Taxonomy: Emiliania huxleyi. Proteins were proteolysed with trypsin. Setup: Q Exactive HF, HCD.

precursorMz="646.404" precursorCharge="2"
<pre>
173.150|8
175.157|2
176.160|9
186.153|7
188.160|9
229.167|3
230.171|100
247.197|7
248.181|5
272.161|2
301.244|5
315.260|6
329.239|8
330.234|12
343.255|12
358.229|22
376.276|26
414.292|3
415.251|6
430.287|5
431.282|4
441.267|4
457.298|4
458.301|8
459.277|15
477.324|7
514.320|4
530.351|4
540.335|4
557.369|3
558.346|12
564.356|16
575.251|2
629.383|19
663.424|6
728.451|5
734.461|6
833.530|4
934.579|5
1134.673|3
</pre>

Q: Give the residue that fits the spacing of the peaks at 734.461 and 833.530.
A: Spacing 99.069 -> valine (V), residue mass 99.068.

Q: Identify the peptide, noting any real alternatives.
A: [TMT6plex]-QTVAVSTK[TMT6plex]
Certainty: near certain, 99%

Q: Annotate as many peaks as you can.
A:
376.276  y1
477.324  y2
564.356  y3
663.424  y4
734.461  y5
833.530  y6
934.579  y7
358.229  b1
459.277  b2
558.346  b3
629.383  b4
728.451  b5
441.267  b2-H2O
540.335  b3-H2O
330.234  a1
431.282  a2
530.351  a3
272.161  internal-TVA
230.171  intact tag

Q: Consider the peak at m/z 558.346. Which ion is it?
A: The m/z 558.346 peak is b3, meaning the first 3 residues (QTV), charge 1+.

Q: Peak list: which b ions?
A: b1, b2, b3, b4 and b5.

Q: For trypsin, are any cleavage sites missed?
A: No site was missed.

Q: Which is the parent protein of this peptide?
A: Uncharacterized protein (EHUX00137_LOCUS12997, A0A7S3W7W5), residues 151 to 158 (shared; other genes: 1).